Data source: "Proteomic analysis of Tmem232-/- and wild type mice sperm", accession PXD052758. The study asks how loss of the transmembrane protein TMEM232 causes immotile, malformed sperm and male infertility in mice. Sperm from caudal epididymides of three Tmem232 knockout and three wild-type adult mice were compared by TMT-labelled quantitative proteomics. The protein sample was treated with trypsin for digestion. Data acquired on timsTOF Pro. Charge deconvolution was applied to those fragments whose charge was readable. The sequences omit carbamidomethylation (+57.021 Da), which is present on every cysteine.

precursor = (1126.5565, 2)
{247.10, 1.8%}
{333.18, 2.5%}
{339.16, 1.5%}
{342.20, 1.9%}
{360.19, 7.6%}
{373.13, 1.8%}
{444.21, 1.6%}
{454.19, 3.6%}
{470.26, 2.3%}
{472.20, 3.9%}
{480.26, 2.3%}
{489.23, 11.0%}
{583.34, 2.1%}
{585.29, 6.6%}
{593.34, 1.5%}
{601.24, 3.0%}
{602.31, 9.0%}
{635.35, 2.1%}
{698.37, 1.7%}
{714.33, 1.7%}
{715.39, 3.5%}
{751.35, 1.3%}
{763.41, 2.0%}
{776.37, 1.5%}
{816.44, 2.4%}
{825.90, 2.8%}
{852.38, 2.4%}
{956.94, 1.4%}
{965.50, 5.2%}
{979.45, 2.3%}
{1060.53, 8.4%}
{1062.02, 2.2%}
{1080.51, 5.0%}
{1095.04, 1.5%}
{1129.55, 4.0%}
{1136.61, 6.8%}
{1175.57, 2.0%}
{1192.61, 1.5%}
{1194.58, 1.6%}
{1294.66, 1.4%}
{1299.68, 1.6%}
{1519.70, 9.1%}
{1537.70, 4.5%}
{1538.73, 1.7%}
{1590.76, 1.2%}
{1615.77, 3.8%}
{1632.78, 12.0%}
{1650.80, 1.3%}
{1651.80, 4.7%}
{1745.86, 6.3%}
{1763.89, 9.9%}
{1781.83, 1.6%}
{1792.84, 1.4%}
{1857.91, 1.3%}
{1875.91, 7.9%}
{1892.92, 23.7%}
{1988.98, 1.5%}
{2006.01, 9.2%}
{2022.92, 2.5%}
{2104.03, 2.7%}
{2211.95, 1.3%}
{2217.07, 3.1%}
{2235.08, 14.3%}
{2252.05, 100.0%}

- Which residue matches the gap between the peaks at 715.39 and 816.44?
  The peaks are 101.05 apart, matching threonine (T) with residue mass 101.05.

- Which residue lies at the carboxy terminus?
  The residue is asparagine (N).

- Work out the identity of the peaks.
  - 247.10: y2
- 360.19: y3
- 489.23: y4
- 602.31: y5
- 715.39: y6
- 816.44: y7
- 1062.02: y18^2+
- 373.13: b3
- 472.20: b4
- 601.24: b5
- 714.33: b6
- 979.45: b8
- 1080.51: b9
- 1537.70: b13
- 1650.80: b14
- 825.90: b14^2+
- 1763.89: b15
- 1892.92: b16
- 2006.01: b17
- 1060.53: b18^2+
- 585.29: y5-NH3
- 698.37: y6-NH3
- 454.19: b4-H2O
- 1175.57: b10-H2O
- 1519.70: b13-H2O
- 1632.78: b14-H2O
- 1745.86: b15-H2O
- 1875.91: b16-NH3
- 1988.98: b17-NH3
- 444.21: a4
- 470.26: internal LELN
- 480.26: internal IHQT

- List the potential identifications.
  EENVEIHQTLDQTLLELNN
How sure: 0.99

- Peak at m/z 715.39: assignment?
  The peak at m/z 715.39 is y6: the last 6 residues (LLELNN), charge 1+.